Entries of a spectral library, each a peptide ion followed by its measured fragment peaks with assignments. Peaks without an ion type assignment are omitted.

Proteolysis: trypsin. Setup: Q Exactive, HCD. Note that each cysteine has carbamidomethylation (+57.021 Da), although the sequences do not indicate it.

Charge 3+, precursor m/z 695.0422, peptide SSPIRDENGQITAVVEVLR
147.076 145 a2
171.113 81 internal AV
173.092 139 internal TA
175.071 137 b2
175.119 345 y1
186.087 99 internal GQ
197.128 80 internal IT-H2O
201.123 121 internal VE-CO
215.139 92 internal IT
229.118 84 internal VE
271.176 77 y2-NH3
272.160 129 internal TAV
299.171 95 internal GQI
387.271 159 y3
516.314 301 y4
615.382 622 y5
714.450 617 y6
785.379 262 b7
785.487 561 y7
886.535 999 y8
899.414 78 b8
955.028 117 y17^2+
956.441 139 b9
999.619 284 y9
1056.506 140 a10
1067.479 78 b10-NH3
1084.502 550 b10
1169.591 114 a11
1197.588 77 b11
Assignment confidence: 99%

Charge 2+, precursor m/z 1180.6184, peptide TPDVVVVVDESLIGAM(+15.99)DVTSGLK
199.108 64 b2
199.144 58 internal VV
213.087 278 internal PD
298.212 43 internal VVV
300.193 46 y3-NH3
312.155 409 internal PDV
314.135 506 b3
314.172 57 internal DVV
385.208 396 a4
395.193 133 b4-H2O
404.250 176 y4
411.224 340 internal PDVV
413.203 633 b4
484.277 229 a5
494.261 293 b5-H2O
505.297 325 y5
510.292 230 internal PDVVV
512.271 999 b5
583.345 165 a6
593.328 212 b6-H2O
604.367 185 y6
609.362 195 internal PDVVVV
611.339 652 b6
692.398 174 b7-H2O
710.407 311 b7
719.393 66 y7
802.428 54 y8-CH4SO
873.467 139 y9-CH4SO
924.503 62 b9
930.487 303 y10-CH4SO
937.465 140 y9
994.487 461 y10
1043.576 139 y11-CH4SO
1107.574 182 y11
1122.567 52 b11-H2O
1220.664 48 y12
1221.661 60 y12 iso1
1372.737 59 y14-CH4SO
1436.724 139 y14
1487.754 124 y15-CH4SO
1488.757 149 y15-CH4SO iso1
1551.757 140 y15
1552.755 255 y15 iso1
1586.825 158 y16-CH4SO
1587.832 281 y16-CH4SO iso1
1650.821 200 y16
1651.824 344 y16 iso1
1685.895 182 y17-CH4SO
1686.894 250 y17-CH4SO iso1
1749.886 199 y17
1750.902 346 y17 iso1
1784.971 120 y18-CH4SO
1848.953 139 y18
Assignment confidence: 99%